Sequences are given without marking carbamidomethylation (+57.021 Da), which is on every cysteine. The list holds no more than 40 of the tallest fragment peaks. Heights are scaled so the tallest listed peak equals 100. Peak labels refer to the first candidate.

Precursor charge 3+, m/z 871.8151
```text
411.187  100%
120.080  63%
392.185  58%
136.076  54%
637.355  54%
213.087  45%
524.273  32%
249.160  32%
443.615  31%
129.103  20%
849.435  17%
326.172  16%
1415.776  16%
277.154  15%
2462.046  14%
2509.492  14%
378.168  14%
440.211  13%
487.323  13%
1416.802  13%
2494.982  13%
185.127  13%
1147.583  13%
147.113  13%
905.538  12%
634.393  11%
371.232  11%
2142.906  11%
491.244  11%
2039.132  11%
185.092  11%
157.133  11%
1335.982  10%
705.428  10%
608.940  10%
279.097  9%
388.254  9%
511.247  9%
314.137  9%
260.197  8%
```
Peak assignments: 147.113 (y(1)), 260.197 (y(2)), 388.254 (y(3)), 487.323 (y(4)), 634.393 (y(5)), 705.428 (y(6)), 905.538 (y(8)), 1415.776 (y(13)), 277.154 (b(2)), 392.185 (b(3)), 491.244 (b(4)), 129.103 (y(1)-H2O), 371.232 (y(3)-NH3), 249.160 (a(2)), 314.137 (int(PTD)), 326.172 (int(LPD)), 378.168 (int(YDV)), 411.187 (int(PPTD)), 440.211 (int(PDIN)), 511.247 (int(PDINA)), 524.273 (int(PPTDI)), 637.355 (int(PPTDIL)), 120.080 (F immonium), 136.076 (Y immonium)
Potential peptides: {"LYDVAPPTDILPDINASLAFVQLK": 0.90}
Formula: C122H193N27O36 | Mass error: +5.1 ppm | Intensity explained: 71% | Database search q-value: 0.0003

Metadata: Recorded for this sample: material: cell pellet. Protein cleavage by trypsin. Recorded on Q Exactive.